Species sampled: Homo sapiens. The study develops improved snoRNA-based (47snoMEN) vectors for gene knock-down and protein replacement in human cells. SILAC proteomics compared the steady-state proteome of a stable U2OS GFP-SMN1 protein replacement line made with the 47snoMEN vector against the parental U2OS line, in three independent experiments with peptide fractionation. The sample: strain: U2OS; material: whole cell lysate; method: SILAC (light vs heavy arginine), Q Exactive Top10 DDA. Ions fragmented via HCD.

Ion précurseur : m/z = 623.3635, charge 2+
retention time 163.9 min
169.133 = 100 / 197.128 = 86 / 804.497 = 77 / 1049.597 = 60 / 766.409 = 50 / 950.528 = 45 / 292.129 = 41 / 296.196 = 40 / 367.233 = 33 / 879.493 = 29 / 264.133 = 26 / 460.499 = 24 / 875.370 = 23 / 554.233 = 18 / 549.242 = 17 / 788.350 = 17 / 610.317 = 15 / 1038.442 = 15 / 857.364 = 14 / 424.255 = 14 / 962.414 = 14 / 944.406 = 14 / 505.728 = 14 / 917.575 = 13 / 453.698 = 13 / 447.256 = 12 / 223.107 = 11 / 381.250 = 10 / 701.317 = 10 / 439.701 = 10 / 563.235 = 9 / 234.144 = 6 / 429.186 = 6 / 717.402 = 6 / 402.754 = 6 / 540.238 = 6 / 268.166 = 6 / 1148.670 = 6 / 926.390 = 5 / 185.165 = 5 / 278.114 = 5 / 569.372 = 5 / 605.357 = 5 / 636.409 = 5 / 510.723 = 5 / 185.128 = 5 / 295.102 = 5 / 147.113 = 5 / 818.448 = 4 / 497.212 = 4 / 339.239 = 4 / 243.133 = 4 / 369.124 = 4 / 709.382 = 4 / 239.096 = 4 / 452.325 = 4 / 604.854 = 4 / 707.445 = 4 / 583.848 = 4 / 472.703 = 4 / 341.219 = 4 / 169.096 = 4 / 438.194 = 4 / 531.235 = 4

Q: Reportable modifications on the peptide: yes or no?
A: Modifications to report: none.

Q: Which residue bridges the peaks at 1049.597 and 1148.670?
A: Difference 99.073, in line with valine (V) (residue mass 99.068).

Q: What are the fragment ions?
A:
169.133,a2
197.128,b2
1049.597,y10
766.409,y7
950.528,y9
296.196,b3
367.233,b4
879.493,y8
610.317,y5
447.256,y4
234.144,y2
1148.670,y11
278.114,internal-YN
636.409,b7
185.128,internal-AL
147.113,y1
339.239,a4
709.382,y6
341.219,internal-VALG

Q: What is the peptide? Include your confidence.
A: PVVALGVYNVSK, 99%